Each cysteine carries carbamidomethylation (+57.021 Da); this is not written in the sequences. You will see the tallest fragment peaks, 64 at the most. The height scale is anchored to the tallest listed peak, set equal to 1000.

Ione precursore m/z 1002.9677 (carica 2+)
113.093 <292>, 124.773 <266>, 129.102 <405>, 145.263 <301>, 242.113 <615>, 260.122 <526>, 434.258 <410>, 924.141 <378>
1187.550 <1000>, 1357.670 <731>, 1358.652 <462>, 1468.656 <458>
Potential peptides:
  ASTMEQGISKEDMYSSLK [60%]
Fragment ions: y4 at 434.258; y10 at 1187.550; y12 at 1357.670; b3 at 260.122; y1-H2O at 129.102; b3-H2O at 242.113

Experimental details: Digestion: trypsin. Instrument: Q Exactive, HCD.